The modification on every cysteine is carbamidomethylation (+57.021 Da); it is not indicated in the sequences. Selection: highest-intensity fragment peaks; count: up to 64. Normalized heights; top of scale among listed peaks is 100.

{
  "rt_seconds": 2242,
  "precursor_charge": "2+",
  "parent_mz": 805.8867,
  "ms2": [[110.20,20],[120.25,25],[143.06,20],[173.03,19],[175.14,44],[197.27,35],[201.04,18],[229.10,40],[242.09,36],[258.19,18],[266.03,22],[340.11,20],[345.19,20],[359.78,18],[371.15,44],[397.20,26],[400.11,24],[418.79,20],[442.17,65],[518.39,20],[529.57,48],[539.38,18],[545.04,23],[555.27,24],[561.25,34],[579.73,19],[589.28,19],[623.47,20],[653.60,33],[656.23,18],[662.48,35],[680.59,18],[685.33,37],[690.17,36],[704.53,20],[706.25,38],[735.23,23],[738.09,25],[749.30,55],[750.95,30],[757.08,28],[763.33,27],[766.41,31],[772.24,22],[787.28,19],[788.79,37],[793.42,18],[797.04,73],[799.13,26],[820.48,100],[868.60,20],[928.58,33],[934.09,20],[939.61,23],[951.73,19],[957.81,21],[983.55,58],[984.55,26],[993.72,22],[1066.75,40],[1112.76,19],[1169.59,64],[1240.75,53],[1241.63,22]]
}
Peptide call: AAVEAGEYASTSEAVR
Conf.: confident, 99%
PTMs: none
Calculated monoisotopic mass: 1609.7584 Da
Bond coverage: 12 of 15
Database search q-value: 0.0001
Organism: Methylorubrum extorquens
Observed mass: 1609.759 Da
Stretches of unproven order: S12-E13, A14-V15
Explained peaks: b2 (143.06); y1 (175.14); b3 (242.09); y3 (345.19); b4 (371.15); b5 (442.17); y5 (561.25); y6 (662.48); y13(2+) (685.33); y7 (749.30); p-H2O(2+) (797.04); y8 (820.48); y9 (983.55); y9 13C (984.55); y10 (1112.76); y11 (1169.59); y12 (1240.75); y12 13C (1241.63)

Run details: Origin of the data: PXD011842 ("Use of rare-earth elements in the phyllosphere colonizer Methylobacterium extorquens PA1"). Biological source: Methylorubrum extorquens PA1. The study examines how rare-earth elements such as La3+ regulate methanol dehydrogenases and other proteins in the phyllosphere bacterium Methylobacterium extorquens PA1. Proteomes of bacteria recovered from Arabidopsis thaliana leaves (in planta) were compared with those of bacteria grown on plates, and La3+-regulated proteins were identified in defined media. Conditions of this sample: strain: PA1; material: bacterial cells; setting: in planta (Arabidopsis thaliana phyllosphere). The proteins had been digested by trypsin. Acquisition details: instrument Orbitrap Fusion, fragmentation HCD. Fragment masses are of low resolution, good to about 0.5 m/z.